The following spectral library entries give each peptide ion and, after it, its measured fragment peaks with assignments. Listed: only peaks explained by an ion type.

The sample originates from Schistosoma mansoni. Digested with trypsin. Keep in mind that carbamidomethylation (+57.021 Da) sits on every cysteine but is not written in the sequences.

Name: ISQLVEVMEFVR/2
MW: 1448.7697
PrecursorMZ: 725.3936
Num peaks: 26
101.070 55 Imm-Q
102.055 13 Imm-E
120.081 62 Imm-F
173.129 13 a2
175.119 61 y1
183.113 10 b2-H2O
201.123 15 b2
214.154 8 internal-QL-CO
216.097 27 internal-SQ
229.117 12 internal-VE
242.149 9 internal-QL
257.161 6 y2-NH3
261.090 6 internal-ME
274.187 6 y2
311.171 21 b3-H2O
329.182 30 b3
360.158 6 internal-EVM
421.256 14 y3
442.267 7 b4
550.298 9 y4
681.337 26 y5
780.407 34 y6
891.432 10 y7-H2O
909.449 70 y7
1008.525 100 y8
1121.601 42 y9
ID confidence: 99%

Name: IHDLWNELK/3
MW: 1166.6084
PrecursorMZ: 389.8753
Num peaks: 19
84.045 10 Imm-E-H2O
84.081 24 Imm-K-NH3
86.097 100 Imm-L/I
87.056 5 Imm-N
102.055 6 Imm-E
110.071 28 Imm-H
129.102 22 y1-H2O
130.086 15 y1-NH3
147.113 22 y1
159.091 47 Imm-W
223.155 7 a2
251.149 22 b2
260.196 12 y2
348.165 9 b3-H2O
366.177 36 b3
371.228 6 y3-H2O
479.259 6 b4
486.255 7 y4-NH3
503.282 9 y4
ID confidence: 99%